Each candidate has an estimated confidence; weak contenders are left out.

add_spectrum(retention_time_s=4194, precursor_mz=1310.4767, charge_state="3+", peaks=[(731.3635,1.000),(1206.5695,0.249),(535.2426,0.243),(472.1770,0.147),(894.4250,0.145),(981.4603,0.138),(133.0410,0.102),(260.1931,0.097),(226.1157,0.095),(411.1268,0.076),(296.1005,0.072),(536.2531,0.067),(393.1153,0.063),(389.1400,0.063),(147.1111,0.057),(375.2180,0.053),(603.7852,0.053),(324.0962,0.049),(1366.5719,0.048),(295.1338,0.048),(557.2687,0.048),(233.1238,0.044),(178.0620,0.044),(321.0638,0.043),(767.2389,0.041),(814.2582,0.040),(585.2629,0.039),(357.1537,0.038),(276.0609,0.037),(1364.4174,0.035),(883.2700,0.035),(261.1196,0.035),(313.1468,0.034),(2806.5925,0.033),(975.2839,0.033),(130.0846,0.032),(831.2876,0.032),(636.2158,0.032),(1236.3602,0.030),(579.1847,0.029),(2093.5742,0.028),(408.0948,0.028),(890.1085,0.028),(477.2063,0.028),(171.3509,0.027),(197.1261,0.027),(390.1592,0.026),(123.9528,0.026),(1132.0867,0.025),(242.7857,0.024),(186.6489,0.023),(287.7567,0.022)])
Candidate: C(cam)YSWGC(cam)C(cam)PYESATC(cam)C(cam)DDGSSC(cam)C(cam)PQSYPVC(cam)DLK, very likely, 90%
Modified residues: carbamidomethylation on C1, carbamidomethylation on C6, carbamidomethylation on C7, carbamidomethylation on C14, carbamidomethylation on C15, carbamidomethylation on C21, carbamidomethylation on C22 and carbamidomethylation on C29 | Calculated mass: 3928.4006 Da | Precursor mass error: +1.9 ppm | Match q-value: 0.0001 | Precursor neutral mass: 3928.408 Da | Residues the ladder does not order: C1-Y2, W4-C6, C7-C22, P23-Q24, P27-V28
Matched peaks:
130.0846: y1-NH3
133.0410: a1
147.1111: y1
197.1261: internal PV
226.1157: internal PQ
233.1238: internal PY-CO
260.1931: y2
261.1196: internal PY
276.0609: internal C(cam)D
295.1338: internal PQS-H2O
296.1005: a2
313.1468: internal PQS
321.0638: internal C(cam)C(cam)
324.0962: b2
357.1537: internal PVC(cam)
375.2180: y3
389.1400: internal C(cam)DL
390.1592: internal PYE
393.1153: b3-H2O
408.0948: internal SC(cam)C(cam)
411.1268: b3
472.1770: internal PVC(cam)D
535.2426: y4
585.2629: internal PVC(cam)DL
603.7852: y10++
636.2158: b5-H2O
731.3635: y6
814.2582: b6
894.4250: y7
981.4603: y8
1206.5695: y10

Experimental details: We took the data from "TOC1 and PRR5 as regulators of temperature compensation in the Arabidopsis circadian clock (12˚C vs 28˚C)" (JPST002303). Biological source: Arabidopsis thaliana. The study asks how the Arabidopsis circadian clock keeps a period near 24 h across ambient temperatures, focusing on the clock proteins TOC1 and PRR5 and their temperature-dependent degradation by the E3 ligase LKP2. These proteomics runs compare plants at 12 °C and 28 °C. Proteins were proteolysed with trypsin. Instrument = Orbitrap Exploris 480; fragmentation = HCD.